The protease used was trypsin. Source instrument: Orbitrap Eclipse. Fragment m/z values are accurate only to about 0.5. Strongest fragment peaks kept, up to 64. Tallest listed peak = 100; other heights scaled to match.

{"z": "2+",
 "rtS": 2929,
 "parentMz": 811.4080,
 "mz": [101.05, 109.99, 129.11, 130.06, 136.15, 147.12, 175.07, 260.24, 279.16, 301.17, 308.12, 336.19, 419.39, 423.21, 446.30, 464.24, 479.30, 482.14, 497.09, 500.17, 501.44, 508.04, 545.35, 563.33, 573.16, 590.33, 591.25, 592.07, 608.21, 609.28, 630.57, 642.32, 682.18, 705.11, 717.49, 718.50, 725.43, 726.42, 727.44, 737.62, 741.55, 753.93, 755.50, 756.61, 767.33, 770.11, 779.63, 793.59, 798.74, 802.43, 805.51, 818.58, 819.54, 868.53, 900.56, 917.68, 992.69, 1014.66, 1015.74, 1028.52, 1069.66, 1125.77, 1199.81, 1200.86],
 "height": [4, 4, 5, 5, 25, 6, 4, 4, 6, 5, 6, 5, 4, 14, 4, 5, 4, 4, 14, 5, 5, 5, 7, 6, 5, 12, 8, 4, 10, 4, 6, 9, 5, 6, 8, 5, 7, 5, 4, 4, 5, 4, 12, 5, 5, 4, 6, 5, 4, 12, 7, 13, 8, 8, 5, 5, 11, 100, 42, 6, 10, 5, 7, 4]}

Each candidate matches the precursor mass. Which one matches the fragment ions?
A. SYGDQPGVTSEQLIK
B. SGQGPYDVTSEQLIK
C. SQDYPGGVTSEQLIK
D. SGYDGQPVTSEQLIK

Option D.

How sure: 0.99
Peak annotations: {"129.11": "y1-H2O", "130.06": "y1-NH3", "136.15": "immonium Y", "147.12": "y1", "260.24": "y2", "308.12": "b3", "423.21": "b4", "501.44": "y4", "508.04": "y9++", "590.33": "b6-H2O", "608.21": "b6", "609.28": "b6 isotope", "630.57": "y5", "717.49": "y6", "718.50": "y6 isotope", "802.43": "precursor-H2O++", "818.58": "y7", "819.54": "y7 isotope", "900.56": "y8-NH3", "917.68": "y8", "992.69": "b10", "1014.66": "y9", "1015.74": "y9 isotope", "1125.77": "y10-NH3", "1199.81": "y11", "1200.86": "y11 isotope"}